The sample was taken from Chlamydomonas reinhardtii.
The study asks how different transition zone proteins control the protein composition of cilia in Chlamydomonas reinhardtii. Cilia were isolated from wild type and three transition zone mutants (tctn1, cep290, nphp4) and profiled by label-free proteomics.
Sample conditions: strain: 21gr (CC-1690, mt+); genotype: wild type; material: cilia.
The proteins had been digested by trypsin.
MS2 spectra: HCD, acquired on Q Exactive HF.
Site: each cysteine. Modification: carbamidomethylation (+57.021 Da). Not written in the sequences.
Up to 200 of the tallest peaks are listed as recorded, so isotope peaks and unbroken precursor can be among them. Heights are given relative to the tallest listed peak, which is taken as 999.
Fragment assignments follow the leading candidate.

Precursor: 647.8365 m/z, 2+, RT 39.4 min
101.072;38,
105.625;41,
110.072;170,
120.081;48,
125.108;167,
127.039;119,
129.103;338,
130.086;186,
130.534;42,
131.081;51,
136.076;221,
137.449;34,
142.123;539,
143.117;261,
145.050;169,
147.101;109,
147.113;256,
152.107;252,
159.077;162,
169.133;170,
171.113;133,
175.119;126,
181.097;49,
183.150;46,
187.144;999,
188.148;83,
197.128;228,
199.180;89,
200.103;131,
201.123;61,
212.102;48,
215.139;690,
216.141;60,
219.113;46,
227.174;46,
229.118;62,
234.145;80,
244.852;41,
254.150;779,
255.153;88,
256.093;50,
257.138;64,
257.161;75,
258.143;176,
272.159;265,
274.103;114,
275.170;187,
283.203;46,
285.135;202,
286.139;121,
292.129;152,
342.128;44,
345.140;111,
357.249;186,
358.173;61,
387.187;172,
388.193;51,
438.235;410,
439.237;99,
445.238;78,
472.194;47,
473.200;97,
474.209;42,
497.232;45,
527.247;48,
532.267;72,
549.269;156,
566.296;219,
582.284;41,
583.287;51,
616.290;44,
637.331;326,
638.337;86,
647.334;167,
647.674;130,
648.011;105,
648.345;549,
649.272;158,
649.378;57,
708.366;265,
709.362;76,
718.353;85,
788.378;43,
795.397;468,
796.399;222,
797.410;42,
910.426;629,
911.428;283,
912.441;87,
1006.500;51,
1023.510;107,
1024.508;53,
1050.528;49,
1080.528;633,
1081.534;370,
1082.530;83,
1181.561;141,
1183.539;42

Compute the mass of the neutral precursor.
Subtract 1.00728 from the m/z and multiply the result by 2: 1293.658 Da.

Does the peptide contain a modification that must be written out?
Modifications to report: none.

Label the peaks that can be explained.
147.11 y1+ | 275.17 y2+ | 438.24 y3+ | 566.30 y4+ | 637.33 y5+ | 708.37 y6+ | 795.40 y7+ | 910.43 y8+ | 1023.51 y9+ | 1080.53 y10+ | 215.14 b2+ | 272.16 b3+ | 129.10 y1-H2O+ | 130.09 y1-NH3+ | 257.16 y2-H2O+ | 258.14 y2-NH3+ | 549.27 y4-NH3+ | 582.28 y11-H2O++ | 197.13 b2-H2O+ | 254.15 b3-H2O+ | 187.14 a2+ | 131.08 int. TG-CO | 143.12 int. GL-CO | 159.08 int. TG | 171.11 int. GL | 200.10 int. AQ | 201.12 int. LD-CO | 229.12 int. LD | 256.09 int. DSA-H2O | 274.10 int. DSA | 286.14 int. GLD | 292.13 int. QY | 345.14 int. DSAA | 358.17 int. SAAQ | 387.19 int. TGLD | 101.07 Imm-Q | 136.08 Imm-Y | 188.15 a2+ M+1 | 216.14 b2+ M+1 | 255.15 b3-H2O+ M+1 | 388.19 int. TGLD M+1 | 439.24 y3+ M+1 | 638.34 y5+ M+1 | 796.40 y7+ M+1 | 797.41 y7+ M+2 | 911.43 y8+ M+1 | 1024.51 y9+ M+1 | 1081.53 y10+ M+1 | 1082.53 y10+ M+2

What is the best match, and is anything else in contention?
LTGLDSAAQYQK (prob. 0.99)

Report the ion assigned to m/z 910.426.
At m/z 910.426 the ion is y8+, which denotes the last 8 residues (DSAAQYQK), charge 1+.